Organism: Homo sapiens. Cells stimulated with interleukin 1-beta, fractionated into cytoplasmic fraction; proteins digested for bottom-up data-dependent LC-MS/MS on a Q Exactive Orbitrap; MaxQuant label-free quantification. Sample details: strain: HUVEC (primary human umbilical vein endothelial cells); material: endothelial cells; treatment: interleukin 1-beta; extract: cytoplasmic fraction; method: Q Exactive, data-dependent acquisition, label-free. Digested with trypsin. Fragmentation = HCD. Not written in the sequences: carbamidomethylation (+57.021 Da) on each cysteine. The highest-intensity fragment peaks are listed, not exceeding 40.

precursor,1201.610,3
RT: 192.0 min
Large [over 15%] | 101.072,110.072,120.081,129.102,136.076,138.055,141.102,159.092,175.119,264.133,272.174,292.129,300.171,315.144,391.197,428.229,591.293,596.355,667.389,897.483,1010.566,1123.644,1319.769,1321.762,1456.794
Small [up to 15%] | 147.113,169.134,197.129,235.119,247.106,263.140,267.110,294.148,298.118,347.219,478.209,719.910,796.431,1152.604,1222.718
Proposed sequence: IWQYVYSKDQLQ[Deamidated]TFSEEHPVLLTEAPLNPR (tentative); else IWQYVYSKDQ[Deamidated]LQTFSEEHPVLLTEAPLNPR (speculative); else IWQYVYSKDQLQTFSEEHPVLLTEAPLNPR at M+1 (speculative)
Protein match: Alpha-centractin (ACTR1A, P61163); Protein positions: 89-118; Organism: Homo sapiens; Neutral mass: 3601.808 Da
Interpreted peaks, taking the likeliest candidate: 175.119 (y1) | 272.174 (y2) | 596.355 (y5) | 667.389 (y6) | 796.431 (y7) | 897.483 (y8) | 1010.566 (y9) | 1123.644 (y10) | 1222.718 (y11) | 1319.769 (y12) | 300.171 (b2) | 428.229 (b3) | 591.293 (b4) | 719.910 (y13-H2O(2+)) | 169.134 (internal PV-CO) | 197.129 (internal PV) | 235.119 (internal HP) | 263.140 (internal YV) | 264.133 (internal QY-CO) | 267.110 (internal EH) | 292.129 (internal QY) | 315.144 (internal WQ) | 391.197 (internal QYV) | 478.209 (internal WQY) | 101.072 (Imm-Q) | 110.072 (Imm-H) | 120.081 (Imm-F) | 136.076 (Imm-Y) | 159.092 (Imm-W)